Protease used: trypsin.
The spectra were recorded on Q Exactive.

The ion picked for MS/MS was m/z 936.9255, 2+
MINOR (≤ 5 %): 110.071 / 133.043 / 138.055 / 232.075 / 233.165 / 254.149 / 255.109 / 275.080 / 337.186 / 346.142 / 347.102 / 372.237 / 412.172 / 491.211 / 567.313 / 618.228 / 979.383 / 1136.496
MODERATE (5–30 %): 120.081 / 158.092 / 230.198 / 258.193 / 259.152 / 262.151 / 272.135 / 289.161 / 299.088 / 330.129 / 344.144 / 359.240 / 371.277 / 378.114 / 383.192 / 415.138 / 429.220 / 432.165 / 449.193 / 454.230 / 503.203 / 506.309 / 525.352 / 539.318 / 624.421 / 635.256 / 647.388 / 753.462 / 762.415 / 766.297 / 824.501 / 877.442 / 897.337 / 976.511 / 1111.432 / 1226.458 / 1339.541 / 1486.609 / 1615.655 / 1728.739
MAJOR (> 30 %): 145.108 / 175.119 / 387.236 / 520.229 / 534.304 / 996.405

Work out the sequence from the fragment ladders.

At charge 2+, a precursor m/z of 936.9255 gives a neutral mass of 1871.836 Da.

From the C-terminus, the y series, with water plus one proton (19.018) as its origin:
y1 175.119: +156.101 = R
y2 289.161: +114.042 = N
y3 449.193: +160.032 = C(+57.02)
y4 520.229: +71.036 = A
y5 635.256: +115.027 = D
y6 766.297: +131.041 = M
y7 897.337: +131.040 = M
y8 996.405: +99.068 = V
y9 1111.432: +115.027 = D
y10 1226.458: +115.026 = D
y11 1339.541: +113.083 = L/I
y12 1486.609: +147.068 = F
y13 1615.655: +129.046 = E
From: last y ion; to: whole peptide (MH+); difference: 257.19 = L/I with the terminal +144.10

b-ion series, N-terminus onward, starting at 1.007 (a proton):
b1 258.193: +257.186 = L/I with the terminal +144.10
b2 387.236: +129.043 = E
b3 534.304: +147.068 = F
b4 647.388: +113.084 = L/I
b5 762.415: +115.027 = D
b6 877.442: +115.027 = D
b7 976.511: +99.069 = V

The matched peptide reads [iTRAQ4plex]-IEFLDDVMMDAC[Carbamidomethyl]NR and has a calculated mass of 1871.834 Da. The ladders do not distinguish L from I.

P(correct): 99%
Annotated peaks: 520.229 -> y4; 145.108 -> intact tag; 996.405 -> y8; 534.304 -> b3; 387.236 -> b2; 175.119 -> y1; 258.193 -> b1; 1111.432 -> y9; 877.442 -> b6; 506.309 -> a3; 1226.458 -> y10; 272.135 -> y2-NH3; 897.337 -> y7; 230.198 -> a1; 762.415 -> b5; 1339.541 -> y11; 1486.609 -> y12; 432.165 -> y3-NH3; 359.240 -> a2; 766.297 -> y6; 503.203 -> y4-NH3; 289.161 -> y2; 635.256 -> y5; 330.129 -> internal-DDV; 120.081 -> imm F; 158.092 -> y1-NH3; 1615.655 -> y13; 378.114 -> internal-MMD; 647.388 -> b4; 344.144 -> internal-LDD; 449.193 -> y3; 976.511 -> b7; 232.075 -> internal-AC[Carbamidomethyl]; 618.228 -> y5-NH3; 133.043 -> imm C(cam); 491.211 -> internal-FLDD; 275.080 -> internal-C[Carbamidomethyl]N; 347.102 -> internal-DAC[Carbamidomethyl]; 979.383 -> y8-NH3; 346.142 -> internal-DVM